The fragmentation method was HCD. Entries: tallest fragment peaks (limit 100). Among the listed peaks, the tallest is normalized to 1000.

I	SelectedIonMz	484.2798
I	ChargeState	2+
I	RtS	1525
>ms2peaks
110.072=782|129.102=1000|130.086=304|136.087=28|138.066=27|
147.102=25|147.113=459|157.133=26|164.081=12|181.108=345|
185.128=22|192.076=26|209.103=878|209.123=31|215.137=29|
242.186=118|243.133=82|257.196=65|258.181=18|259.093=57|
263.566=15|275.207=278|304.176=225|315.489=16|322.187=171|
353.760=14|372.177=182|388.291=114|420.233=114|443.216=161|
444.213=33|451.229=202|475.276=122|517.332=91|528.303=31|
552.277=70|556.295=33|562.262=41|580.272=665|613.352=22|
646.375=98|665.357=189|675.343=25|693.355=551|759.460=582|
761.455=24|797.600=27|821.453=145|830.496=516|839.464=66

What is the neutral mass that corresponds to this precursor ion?
It is 966.545 Da, since (m/z − 1.00728) × 2 gives that value.

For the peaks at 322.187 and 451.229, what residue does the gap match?
The peaks are 129.042 apart, matching glutamate (E) with residue mass 129.043.

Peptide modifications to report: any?
Modifications to report: none.

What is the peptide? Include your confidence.
HALEEIKK
P(correct): 99%

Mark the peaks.
110.072  immonium H
129.102  y1-H2O
130.086  y1-NH3
147.113  y1
157.133  internal AL-CO
181.108  a2
185.128  internal AL
209.103  b2
215.137  internal LE-CO
242.186  internal IK
243.133  internal LE
257.196  y2-H2O
258.181  y2-NH3
259.093  internal EE
275.207  y2
304.176  b3-H2O
322.187  b3
372.177  internal LEE
388.291  y3
443.216  internal ALEE
451.229  b4
475.276  p-H2O++
517.332  y4
552.277  a5
562.262  b5-H2O
580.272  b5
646.375  y5
665.357  a6
675.343  b6-H2O
693.355  b6
759.460  y6
821.453  b7
830.496  y7

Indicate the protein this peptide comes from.
KH domain-containing, RNA-binding, signal transduction-associated protein 2 (KHDRBS2, Q5VWX1), residues 150 to 157 (other genes whose proteins hold it: 1).

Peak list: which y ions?
y1, y2, y3, y4, y5, y6 and y7.